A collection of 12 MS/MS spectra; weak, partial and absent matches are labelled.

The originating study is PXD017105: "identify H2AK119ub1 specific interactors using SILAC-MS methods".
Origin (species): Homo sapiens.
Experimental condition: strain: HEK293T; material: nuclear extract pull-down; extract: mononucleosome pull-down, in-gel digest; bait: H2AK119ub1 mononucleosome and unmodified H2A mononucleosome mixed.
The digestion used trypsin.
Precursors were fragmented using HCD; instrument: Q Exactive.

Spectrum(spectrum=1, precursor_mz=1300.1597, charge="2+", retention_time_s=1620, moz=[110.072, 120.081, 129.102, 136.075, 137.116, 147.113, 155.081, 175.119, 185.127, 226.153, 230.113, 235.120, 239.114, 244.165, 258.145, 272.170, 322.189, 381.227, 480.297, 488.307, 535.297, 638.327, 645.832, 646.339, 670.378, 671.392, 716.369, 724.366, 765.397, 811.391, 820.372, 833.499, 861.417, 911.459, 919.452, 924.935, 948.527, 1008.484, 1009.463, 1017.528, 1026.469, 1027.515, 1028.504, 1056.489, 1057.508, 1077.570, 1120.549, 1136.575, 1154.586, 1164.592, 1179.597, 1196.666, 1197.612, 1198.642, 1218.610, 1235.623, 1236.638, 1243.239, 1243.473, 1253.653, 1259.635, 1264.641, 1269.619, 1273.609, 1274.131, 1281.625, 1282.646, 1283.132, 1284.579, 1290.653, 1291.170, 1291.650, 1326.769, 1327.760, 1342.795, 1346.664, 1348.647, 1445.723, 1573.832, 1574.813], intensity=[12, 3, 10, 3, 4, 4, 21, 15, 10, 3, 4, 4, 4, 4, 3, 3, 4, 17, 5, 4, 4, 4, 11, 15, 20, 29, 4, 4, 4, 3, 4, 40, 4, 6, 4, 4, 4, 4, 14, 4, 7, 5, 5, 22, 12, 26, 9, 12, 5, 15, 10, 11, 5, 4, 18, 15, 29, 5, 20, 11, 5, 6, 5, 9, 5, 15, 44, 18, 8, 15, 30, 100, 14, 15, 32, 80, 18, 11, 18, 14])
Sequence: QLTQTTHTDKVPGDEDKGINVFR (very strong)
Ions assigned:
y1	175.12
y2	322.19
y4	535.30
y7	833.50
y8	948.53
y9	1077.57
y12	1346.66
y13	1445.72
y14	1573.83
y21++	1179.60
b8	911.46
b9	1026.47
b10	1154.59
b11	1253.65
y20-NH3++	1120.55
b9-H2O	1008.48
b9-NH3	1009.46
b10-H2O	1136.58
b11-H2O	1235.62
b11-NH3	1236.64
parent-H2O++	1291.17
parent-NH3++	1291.65
int(PG)	155.08
int(TQ)	230.11
int(TH)	239.11
H immonium	110.07
F immonium	120.08

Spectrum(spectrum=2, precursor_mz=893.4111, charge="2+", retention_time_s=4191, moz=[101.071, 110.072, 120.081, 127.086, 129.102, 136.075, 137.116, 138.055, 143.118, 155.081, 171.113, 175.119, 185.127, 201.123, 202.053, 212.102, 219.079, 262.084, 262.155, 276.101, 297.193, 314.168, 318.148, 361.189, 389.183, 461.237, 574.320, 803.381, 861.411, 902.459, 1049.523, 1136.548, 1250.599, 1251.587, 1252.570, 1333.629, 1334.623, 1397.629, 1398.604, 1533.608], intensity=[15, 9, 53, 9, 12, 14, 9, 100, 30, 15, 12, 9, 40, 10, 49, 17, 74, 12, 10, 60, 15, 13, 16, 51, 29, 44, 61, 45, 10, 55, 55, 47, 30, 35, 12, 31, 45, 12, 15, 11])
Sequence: no peptide assigned

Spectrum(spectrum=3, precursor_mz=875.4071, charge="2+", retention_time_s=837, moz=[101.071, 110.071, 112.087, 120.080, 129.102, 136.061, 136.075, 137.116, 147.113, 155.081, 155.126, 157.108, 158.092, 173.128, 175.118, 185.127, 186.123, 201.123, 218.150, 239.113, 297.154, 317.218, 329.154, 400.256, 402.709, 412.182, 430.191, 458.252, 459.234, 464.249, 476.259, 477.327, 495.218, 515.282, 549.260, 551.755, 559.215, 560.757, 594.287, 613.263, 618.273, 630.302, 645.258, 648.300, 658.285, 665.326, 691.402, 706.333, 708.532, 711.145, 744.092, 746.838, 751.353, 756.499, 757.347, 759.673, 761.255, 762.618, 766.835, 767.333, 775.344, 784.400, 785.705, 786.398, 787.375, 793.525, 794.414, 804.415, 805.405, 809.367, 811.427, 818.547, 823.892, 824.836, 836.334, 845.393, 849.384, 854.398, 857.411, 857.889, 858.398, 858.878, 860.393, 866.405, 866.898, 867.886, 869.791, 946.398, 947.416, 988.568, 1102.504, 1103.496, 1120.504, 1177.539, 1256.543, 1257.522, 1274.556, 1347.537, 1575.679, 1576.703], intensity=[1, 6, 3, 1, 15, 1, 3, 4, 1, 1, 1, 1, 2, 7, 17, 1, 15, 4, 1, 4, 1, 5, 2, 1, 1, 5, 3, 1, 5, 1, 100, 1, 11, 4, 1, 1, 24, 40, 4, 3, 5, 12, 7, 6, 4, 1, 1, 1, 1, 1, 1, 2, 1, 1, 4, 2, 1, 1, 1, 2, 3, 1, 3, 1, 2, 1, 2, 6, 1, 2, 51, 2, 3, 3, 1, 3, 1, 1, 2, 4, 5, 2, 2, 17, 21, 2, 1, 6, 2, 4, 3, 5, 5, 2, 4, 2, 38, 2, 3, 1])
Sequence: no reliable match

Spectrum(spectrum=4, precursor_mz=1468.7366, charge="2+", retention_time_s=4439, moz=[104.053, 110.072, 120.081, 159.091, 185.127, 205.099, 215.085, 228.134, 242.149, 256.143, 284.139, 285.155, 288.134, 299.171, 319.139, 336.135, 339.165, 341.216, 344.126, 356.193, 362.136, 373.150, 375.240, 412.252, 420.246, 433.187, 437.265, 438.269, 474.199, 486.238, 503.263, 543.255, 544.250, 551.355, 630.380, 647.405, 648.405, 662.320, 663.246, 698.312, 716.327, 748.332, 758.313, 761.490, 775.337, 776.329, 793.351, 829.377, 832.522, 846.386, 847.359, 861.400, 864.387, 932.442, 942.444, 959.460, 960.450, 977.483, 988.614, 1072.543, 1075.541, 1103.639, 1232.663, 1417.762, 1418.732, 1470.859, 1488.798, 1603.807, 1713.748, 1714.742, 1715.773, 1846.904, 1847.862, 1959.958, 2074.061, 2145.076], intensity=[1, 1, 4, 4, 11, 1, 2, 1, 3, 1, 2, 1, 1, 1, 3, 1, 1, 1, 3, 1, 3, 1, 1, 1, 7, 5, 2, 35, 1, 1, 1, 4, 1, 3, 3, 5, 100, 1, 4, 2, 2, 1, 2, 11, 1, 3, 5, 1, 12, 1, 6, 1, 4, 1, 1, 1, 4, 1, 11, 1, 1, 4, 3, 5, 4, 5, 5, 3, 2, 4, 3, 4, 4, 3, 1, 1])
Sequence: unknown

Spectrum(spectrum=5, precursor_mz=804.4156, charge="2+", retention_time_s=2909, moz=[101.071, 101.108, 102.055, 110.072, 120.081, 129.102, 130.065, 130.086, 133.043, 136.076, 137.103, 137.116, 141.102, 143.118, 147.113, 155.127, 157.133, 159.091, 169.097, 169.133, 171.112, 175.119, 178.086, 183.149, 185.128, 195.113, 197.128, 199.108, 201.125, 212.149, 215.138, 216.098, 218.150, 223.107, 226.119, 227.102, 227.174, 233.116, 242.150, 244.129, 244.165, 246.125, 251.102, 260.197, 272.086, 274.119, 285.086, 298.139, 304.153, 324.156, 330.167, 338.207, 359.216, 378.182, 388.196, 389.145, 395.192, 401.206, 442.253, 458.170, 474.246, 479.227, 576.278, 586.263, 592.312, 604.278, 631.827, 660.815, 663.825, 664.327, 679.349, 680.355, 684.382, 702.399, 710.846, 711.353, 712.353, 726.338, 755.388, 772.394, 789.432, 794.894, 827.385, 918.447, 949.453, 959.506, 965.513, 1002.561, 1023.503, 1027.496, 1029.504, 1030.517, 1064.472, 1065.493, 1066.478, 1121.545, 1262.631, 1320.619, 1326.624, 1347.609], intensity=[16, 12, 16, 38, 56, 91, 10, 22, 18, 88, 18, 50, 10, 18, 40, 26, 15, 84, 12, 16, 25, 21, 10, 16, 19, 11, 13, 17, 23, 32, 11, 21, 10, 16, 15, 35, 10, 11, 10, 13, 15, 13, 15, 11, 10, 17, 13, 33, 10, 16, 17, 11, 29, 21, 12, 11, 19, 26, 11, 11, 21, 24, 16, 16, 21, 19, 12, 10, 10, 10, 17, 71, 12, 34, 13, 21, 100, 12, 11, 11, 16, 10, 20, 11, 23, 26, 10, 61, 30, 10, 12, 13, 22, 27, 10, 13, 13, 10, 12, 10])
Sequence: unknown

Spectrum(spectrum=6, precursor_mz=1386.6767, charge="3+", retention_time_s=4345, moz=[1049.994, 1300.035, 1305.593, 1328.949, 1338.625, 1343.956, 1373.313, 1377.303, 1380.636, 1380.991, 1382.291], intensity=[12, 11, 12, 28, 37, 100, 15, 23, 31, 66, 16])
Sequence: no confident match

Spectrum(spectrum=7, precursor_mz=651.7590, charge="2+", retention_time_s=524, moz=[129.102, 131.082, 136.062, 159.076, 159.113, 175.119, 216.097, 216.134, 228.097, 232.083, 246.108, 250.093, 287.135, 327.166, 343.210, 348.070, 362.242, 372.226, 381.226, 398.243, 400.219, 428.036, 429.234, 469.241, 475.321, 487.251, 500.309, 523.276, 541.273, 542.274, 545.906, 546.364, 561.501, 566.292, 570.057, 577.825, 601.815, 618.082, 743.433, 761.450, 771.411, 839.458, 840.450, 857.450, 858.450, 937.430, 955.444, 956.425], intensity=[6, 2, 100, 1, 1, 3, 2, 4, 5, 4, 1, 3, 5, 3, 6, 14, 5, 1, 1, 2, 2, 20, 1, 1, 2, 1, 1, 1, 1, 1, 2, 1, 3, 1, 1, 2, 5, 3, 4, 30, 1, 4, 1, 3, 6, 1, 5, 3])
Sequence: unidentified

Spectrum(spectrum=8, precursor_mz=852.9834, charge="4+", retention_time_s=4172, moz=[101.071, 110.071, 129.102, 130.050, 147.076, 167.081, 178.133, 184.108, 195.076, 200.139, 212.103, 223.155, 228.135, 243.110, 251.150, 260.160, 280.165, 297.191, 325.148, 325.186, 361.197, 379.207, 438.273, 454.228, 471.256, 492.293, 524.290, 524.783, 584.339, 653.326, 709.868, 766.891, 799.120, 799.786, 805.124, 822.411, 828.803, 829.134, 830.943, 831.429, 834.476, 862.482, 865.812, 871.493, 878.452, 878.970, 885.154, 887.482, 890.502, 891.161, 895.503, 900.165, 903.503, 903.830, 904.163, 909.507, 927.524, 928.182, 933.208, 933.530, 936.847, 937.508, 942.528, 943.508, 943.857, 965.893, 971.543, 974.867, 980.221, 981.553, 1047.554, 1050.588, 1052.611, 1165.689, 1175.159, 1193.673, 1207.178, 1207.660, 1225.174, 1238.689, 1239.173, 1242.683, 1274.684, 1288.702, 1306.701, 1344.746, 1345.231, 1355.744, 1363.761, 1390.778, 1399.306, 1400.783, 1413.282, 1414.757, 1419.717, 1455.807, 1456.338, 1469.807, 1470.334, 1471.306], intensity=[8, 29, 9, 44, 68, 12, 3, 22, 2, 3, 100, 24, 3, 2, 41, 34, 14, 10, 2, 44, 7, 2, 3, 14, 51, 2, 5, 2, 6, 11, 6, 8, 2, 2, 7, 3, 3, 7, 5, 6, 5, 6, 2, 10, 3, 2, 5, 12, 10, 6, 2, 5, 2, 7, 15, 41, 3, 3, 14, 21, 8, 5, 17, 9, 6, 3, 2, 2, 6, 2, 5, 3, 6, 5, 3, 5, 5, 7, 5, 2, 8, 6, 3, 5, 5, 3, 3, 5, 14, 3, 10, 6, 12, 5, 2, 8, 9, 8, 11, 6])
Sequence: no confident match

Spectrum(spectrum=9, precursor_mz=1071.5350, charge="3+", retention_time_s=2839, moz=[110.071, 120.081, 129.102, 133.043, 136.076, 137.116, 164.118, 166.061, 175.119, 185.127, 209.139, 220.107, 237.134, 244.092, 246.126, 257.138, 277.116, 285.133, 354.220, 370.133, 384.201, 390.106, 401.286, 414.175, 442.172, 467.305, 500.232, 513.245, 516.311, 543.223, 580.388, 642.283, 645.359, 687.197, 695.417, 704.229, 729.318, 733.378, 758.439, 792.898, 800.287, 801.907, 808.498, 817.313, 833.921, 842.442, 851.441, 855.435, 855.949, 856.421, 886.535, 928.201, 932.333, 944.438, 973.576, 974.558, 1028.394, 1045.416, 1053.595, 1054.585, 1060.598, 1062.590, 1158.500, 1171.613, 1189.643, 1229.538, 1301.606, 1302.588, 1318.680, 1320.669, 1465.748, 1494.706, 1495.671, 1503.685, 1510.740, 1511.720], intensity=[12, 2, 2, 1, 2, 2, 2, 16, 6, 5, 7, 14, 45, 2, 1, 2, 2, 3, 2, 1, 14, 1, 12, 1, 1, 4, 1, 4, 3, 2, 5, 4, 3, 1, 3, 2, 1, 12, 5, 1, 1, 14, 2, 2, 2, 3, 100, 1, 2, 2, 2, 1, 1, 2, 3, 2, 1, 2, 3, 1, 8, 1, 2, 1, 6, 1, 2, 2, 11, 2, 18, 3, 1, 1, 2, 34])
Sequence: no peptide assigned

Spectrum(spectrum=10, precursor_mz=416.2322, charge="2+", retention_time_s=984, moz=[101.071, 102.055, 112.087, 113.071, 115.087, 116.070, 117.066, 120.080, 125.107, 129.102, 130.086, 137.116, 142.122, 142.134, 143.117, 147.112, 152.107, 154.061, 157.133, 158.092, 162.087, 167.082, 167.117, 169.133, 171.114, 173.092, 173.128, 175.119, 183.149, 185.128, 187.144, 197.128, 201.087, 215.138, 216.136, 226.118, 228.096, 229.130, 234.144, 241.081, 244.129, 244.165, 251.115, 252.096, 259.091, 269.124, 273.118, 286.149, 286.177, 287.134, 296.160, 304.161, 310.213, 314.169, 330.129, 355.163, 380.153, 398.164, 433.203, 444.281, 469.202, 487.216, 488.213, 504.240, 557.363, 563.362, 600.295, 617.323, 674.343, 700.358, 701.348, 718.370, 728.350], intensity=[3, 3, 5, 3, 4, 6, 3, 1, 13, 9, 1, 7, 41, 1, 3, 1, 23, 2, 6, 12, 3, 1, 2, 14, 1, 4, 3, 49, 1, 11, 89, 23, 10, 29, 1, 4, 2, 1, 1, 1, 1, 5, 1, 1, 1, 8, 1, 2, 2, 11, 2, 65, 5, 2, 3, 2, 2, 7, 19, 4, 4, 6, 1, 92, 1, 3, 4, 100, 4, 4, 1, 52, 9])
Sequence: LTIAEER (strong)
Ions assigned:
y1	175.12
y2	304.16
y3	433.20
y4	504.24
y5	617.32
y6	718.37
b2	215.14
y1-NH3	158.09
y2-H2O	286.15
y2-NH3	287.13
y4-NH3	487.22
y5-NH3	600.30
y6-H2O	700.36
y6-NH3	701.35
b2-H2O	197.13
b3-H2O	310.21
a2	187.14
int(IA-CO)	157.13
int(AE-CO)	173.09
int(IA)	185.13
int(AE)	201.09
int(EE-H2O)	241.08
int(EE)	259.09
int(TIA)	286.18
int(IAE-H2O)	296.16
int(IAE)	314.17
int(AEE)	330.13
E immonium	102.06
R-NH3 immonium	112.09

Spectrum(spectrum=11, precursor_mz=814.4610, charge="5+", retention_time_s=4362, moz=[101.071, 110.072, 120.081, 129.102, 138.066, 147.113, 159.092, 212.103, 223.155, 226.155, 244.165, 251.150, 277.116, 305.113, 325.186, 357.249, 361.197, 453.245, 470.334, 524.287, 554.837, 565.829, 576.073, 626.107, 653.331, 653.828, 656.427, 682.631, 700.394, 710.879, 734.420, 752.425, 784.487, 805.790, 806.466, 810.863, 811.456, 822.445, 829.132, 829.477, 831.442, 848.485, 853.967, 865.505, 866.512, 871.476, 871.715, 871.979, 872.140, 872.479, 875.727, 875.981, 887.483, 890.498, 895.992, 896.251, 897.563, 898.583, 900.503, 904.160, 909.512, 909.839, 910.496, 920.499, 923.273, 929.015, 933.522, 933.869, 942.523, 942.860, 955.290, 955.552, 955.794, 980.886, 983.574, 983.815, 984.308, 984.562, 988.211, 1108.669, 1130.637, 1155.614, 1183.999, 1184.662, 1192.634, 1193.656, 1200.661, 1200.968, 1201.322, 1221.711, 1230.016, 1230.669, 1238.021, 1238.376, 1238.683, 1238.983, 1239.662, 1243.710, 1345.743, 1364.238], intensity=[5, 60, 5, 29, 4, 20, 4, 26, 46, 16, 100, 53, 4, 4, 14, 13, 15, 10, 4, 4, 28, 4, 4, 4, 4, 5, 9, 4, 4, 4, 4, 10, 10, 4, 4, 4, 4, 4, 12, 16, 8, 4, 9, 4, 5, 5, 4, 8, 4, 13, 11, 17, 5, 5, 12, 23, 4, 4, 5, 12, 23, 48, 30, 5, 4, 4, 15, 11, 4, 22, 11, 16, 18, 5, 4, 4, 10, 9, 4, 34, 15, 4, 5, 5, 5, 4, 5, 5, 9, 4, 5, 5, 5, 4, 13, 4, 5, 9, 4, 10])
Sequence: unknown

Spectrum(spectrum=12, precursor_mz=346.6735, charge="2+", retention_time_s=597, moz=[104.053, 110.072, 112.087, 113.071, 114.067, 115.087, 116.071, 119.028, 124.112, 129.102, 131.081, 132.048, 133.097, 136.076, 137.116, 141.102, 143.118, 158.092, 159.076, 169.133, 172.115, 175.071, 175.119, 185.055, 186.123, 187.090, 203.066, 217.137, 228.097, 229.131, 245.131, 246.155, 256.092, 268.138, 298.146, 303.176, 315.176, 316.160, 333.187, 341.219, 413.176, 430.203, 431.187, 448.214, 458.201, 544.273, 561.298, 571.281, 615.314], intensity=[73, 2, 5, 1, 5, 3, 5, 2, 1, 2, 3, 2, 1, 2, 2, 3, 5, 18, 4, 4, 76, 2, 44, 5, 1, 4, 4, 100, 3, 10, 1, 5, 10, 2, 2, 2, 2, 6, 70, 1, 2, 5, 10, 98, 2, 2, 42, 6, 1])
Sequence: MGAASAGK (very weak)
Ions assigned:
y7	561.30
y1-H2O	129.10
y2-H2O	186.12
y7-NH3	544.27
M immonium	104.05